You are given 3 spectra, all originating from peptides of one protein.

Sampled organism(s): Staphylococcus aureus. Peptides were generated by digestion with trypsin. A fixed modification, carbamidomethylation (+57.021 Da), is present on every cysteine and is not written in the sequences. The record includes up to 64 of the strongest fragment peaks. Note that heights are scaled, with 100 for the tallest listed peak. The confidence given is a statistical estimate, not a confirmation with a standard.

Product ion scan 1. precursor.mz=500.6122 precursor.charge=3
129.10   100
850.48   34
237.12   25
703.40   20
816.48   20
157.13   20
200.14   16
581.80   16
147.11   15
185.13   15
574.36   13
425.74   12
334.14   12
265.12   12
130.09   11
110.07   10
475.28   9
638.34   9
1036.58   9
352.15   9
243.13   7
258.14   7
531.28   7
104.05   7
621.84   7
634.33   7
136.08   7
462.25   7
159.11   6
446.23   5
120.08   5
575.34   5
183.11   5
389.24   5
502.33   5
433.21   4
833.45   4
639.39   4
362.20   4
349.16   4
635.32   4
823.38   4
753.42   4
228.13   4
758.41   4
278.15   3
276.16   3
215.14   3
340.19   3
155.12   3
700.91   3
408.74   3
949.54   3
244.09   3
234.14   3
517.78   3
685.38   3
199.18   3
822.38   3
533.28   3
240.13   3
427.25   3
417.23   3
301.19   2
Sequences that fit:
1) AKTYSVPNHIIEK - 0.99
Explained peaks: 110.07 -> immonium H | 129.10 -> y1-H2O | 130.09 -> y1-NH3 | 136.08 -> immonium Y | 147.11 -> y1 | 183.11 -> b2-NH3 | 200.14 -> b2 | 258.14 -> y2-H2O | 276.16 -> y2 | 301.19 -> b3 | 334.14 -> int. TYS-H2O | 349.16 -> int. PNH | 352.15 -> int. TYS | 389.24 -> y3 | 417.23 -> y7-NH3²⁺ | 425.74 -> y7²⁺ | 462.25 -> int. PNHI | 502.33 -> y4 | 533.28 -> b5-H2O | 639.39 -> y5 | 753.42 -> y6 | 833.45 -> y7-NH3 | 850.48 -> y7 | 949.54 -> y8 | 1036.58 -> y9

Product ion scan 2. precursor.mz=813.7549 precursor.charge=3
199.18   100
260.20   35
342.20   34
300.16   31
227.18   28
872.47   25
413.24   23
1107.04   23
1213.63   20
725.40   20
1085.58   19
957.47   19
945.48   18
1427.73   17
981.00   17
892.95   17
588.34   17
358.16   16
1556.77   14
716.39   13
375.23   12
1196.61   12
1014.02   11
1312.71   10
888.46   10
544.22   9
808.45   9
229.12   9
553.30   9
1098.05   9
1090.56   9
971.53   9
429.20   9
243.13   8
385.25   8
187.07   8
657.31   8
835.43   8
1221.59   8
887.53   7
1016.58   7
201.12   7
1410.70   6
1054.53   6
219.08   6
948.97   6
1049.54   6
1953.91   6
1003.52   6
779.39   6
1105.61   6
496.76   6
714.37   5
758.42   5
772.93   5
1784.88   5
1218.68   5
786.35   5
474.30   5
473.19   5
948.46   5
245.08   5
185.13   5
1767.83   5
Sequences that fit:
1) LIDALEDLEDVQNVFHNVDLK - 0.99
Explained peaks: 185.13 -> int. AL | 187.07 -> int. DA | 199.18 -> a2 | 201.12 -> int. ID-CO | 227.18 -> b2 | 229.12 -> int. ID | 243.13 -> int. LE | 245.08 -> int. ED | 260.20 -> y2 | 300.16 -> int. IDA | 342.20 -> b3 | 358.16 -> int. LED | 375.23 -> y3 | 385.25 -> a4 | 413.24 -> b4 | 429.20 -> int. DALE | 473.19 -> int. DLED | 474.30 -> y4 | 588.34 -> y5 | 714.37 -> y12²⁺ | 725.40 -> y6 | 835.43 -> y14²⁺ | 872.47 -> y7 | 892.95 -> y15²⁺ | 948.46 -> y16-H2O²⁺ | 948.97 -> y16-H2O²⁺ isotope | 957.47 -> y16²⁺ | 971.53 -> y8 | 1014.02 -> y17²⁺ | 1085.58 -> y9 | 1107.04 -> y19²⁺ | 1196.61 -> y10-NH3 | 1213.63 -> y10 | 1312.71 -> y11 | 1410.70 -> y12-NH3 | 1427.73 -> y12 | 1556.77 -> y13 | 1784.88 -> y15
Probably mixed in: KLAHEINADLIMSGTSGLNAVER, charge 3, m/z 813.76; its peaks: 758.42 -> y7 | 1003.52 -> y10 | 1090.56 -> y11 | 1218.68 -> b11 | 1221.59 -> y12

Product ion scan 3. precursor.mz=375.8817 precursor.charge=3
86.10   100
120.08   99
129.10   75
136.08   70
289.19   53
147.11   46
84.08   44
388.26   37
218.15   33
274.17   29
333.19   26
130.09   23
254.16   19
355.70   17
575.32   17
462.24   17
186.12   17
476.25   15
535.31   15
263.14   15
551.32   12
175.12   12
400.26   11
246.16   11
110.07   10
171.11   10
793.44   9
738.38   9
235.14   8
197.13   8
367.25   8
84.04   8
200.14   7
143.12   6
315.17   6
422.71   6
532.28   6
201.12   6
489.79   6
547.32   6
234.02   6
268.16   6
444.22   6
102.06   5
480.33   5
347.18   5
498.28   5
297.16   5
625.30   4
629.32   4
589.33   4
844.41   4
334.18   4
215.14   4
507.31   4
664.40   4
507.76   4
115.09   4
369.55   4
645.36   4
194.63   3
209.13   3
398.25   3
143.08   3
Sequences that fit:
1) FGKEIYVAAK - 0.99
Explained peaks: 84.04 -> immonium E-H2O | 84.08 -> immonium K-NH3 | 86.10 -> immonium L/I | 102.06 -> immonium E | 115.09 -> int. AA-CO | 120.08 -> immonium F | 129.10 -> y1-H2O | 130.09 -> y1-NH3 | 136.08 -> immonium Y | 143.08 -> int. AA | 143.12 -> int. VA-CO | 147.11 -> y1 | 171.11 -> int. VA | 186.12 -> int. GK | 194.63 -> y4²⁺ | 200.14 -> y2-H2O | 201.12 -> y2-NH3 | 218.15 -> y2 | 235.14 -> int. YV-CO | 263.14 -> int. YV | 289.19 -> y3 | 297.16 -> int. GKE-H2O | 315.17 -> int. GKE | 334.18 -> int. YVA | 388.26 -> y4 | 462.24 -> b4 | 489.79 -> y9²⁺ | 547.32 -> a5 | 551.32 -> y5 | 575.32 -> b5 | 664.40 -> y6 | 738.38 -> b6 | 793.44 -> y7

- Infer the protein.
  Probable transcriptional regulatory protein SAV0669 (SAV0669, P67181).

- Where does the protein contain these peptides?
  FGKEIYVAAK (26-35), AKTYSVPNHIIEK (54-66), LIDALEDLEDVQNVFHNVDLK (218-238).

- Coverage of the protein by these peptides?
  44 of 238 amino acid residues (18%).